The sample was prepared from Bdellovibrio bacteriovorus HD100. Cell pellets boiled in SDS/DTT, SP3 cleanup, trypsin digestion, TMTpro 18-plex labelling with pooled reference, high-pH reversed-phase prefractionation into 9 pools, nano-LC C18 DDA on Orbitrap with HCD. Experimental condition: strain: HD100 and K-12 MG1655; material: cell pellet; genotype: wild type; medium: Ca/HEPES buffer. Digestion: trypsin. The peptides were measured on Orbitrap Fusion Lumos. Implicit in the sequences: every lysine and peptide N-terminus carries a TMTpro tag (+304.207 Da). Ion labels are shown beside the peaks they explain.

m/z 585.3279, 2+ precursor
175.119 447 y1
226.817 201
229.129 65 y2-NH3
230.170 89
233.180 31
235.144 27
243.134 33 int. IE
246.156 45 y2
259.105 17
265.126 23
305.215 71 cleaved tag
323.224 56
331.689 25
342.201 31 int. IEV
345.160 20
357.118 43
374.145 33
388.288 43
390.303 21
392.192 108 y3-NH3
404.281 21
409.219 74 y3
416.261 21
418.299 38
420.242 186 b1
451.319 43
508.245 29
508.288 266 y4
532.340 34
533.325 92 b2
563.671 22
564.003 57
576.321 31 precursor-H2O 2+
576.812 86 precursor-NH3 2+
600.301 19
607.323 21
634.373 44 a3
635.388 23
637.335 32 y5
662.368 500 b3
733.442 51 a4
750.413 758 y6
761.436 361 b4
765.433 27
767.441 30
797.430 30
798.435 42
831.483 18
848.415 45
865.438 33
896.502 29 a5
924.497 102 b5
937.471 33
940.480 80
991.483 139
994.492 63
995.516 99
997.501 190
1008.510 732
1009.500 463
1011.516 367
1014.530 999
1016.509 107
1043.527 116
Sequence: DIEVYAR [almost certain]
Calculated monoisotopic mass: 1168.6413 Da; Explained intensity: 43%; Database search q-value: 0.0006; Protein match: Hydrolase, alpha/beta fold family (pcbD, Q6MRP5); Taxon: Bdellovibrio bacteriovorus